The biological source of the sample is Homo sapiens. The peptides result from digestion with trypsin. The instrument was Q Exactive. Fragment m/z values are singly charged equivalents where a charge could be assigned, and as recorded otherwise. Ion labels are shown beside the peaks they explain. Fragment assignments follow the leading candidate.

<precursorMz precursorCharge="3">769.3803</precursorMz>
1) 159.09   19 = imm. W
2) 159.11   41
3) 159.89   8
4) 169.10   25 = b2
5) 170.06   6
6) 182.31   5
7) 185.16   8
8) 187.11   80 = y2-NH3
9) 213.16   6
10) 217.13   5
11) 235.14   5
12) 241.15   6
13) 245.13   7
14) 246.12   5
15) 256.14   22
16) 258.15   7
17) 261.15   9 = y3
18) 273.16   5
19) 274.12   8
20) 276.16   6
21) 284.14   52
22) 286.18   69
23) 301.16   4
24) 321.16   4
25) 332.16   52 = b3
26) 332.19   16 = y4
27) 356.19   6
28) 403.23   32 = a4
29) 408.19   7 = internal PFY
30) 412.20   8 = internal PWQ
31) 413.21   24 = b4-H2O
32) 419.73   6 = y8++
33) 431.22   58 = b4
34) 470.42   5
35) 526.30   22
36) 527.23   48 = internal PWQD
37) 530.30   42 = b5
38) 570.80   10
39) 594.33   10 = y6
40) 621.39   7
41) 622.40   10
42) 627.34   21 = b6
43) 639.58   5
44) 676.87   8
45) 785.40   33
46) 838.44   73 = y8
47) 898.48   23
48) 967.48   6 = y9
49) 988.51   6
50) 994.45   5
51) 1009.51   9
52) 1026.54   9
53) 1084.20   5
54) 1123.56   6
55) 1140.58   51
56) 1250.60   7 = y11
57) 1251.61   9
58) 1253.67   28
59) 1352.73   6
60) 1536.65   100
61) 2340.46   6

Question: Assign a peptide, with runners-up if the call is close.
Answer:
#1 PAYVVPWQDPWEPFYVAGGK | confident, 99%

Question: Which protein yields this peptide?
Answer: Beta-1,4-glucuronyltransferase 1 (B4GAT1, O43505), residues 315 to 334.

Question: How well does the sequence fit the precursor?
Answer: Using the theoretical m/z of 769.3809, one obtains an error of -0.7 ppm.